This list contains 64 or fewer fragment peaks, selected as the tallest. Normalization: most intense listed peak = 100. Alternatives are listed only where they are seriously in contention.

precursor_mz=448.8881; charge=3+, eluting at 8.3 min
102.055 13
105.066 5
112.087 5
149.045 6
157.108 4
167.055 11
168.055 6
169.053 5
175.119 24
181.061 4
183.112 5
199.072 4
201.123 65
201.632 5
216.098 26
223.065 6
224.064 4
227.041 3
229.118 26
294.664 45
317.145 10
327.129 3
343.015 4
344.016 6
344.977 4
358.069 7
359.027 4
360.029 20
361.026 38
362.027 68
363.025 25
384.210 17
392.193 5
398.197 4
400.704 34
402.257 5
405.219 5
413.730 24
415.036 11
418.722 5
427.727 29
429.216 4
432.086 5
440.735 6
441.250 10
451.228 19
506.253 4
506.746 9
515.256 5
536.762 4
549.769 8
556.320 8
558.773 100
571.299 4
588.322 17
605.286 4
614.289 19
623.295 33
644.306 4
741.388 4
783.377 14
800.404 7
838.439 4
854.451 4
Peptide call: VESQTPDGEARR [0.99]
Modifications: none; Bonds covered: 8 of 11; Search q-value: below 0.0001; Protein match: succinate dehydrogenase (sdhA, Q0RE27); Protein positions: 594-605; Observed mass: 1343.642 Da
Annotated peaks: 102.06 (immonium E); 112.09 (immonium R-NH3); 157.11 (y1-H2O); 175.12 (y1); 201.12 (a2); 201.63 (y3^2+); 216.10 (internal SQ); 229.12 (b2); 294.66 (y5^2+); 317.15 (internal SQT); 392.19 (y7-NH3^2+); 400.70 (y7^2+); 402.26 (y3); 451.23 (y8^2+); 506.25 (y9-H2O^2+); 506.75 (y9-NH3^2+); 515.26 (y9^2+); 549.77 (y10-H2O^2+); 558.77 (y10^2+); 571.30 (y5-NH3); 588.32 (y5); 614.29 (y11-H2O^2+); 623.30 (y11^2+); 783.38 (y7-NH3); 800.40 (y7)

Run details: Sample: Frankia alni ACN14a. The sample: strain: ACN14a. Digestion enzyme: trypsin. Instrument | Q Exactive.